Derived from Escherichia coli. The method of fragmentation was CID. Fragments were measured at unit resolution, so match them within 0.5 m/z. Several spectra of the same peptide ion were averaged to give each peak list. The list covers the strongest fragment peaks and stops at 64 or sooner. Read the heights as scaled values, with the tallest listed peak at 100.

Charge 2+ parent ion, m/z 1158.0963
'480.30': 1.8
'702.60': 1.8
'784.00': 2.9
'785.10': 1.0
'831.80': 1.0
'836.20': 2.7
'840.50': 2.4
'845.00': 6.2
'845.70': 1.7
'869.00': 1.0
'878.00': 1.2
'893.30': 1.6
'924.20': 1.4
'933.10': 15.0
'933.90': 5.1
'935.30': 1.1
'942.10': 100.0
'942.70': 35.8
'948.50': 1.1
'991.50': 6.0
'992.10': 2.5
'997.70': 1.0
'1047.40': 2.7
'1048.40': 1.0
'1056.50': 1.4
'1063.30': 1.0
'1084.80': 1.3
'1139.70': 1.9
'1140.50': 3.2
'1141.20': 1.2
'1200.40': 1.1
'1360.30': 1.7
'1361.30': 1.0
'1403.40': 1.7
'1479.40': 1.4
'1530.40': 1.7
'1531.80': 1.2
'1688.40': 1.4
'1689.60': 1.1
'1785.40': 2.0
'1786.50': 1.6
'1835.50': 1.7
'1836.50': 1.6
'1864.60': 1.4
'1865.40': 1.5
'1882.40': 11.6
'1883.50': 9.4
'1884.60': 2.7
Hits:
  FSVVPPGTGIC(cam)HQVNLEYLGK (high)
PTMs: carbamidomethylation on C11 | Calculated mass: 2314.1780 Da | Explained intensity: 51% | Bond coverage: 4 of 20 | Source protein: Aconitate hydratase A (acnA, P25516)
Peak annotations:
* 836.20 = y7
* 933.10 = y17-H2O++ or y17-NH3++
* 942.10 = y17++
* 991.50 = y18++
* 1047.40 = b19-H2O++
* 1785.40 = y16
* 1786.50 = y16 isotope